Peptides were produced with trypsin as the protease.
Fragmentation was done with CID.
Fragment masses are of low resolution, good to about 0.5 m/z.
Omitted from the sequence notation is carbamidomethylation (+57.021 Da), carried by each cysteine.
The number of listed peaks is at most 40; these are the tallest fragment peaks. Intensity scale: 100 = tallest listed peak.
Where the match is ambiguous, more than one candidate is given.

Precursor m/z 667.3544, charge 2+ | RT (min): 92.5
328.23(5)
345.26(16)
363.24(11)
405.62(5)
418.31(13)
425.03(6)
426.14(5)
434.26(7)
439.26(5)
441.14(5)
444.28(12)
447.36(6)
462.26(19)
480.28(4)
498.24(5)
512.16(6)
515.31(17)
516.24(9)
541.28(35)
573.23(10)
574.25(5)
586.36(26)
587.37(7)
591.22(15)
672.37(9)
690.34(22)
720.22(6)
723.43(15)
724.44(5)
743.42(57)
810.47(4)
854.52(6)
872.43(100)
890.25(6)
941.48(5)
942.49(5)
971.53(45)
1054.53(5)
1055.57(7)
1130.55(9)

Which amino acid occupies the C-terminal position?
Lysine, K.

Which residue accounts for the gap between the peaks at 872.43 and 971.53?
The spacing comes out at 99.10. That corresponds to valine (V), residue mass 99.07.

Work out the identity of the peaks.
[(418.31, "y4"), (743.42, "y7"), (872.43, "y8"), (971.53, "y9"), (363.24, "b3"), (462.26, "b4"), (591.22, "b5"), (690.34, "b6"), (1130.55, "b10"), (854.52, "y8-H2O"), (541.28, "y10-H2O++"), (345.26, "b3-H2O"), (444.28, "b4-H2O"), (573.23, "b5-H2O"), (672.37, "b6-H2O"), (434.26, "a4")]

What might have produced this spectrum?
FSQVEVPETLGK
Est. probability: 0.99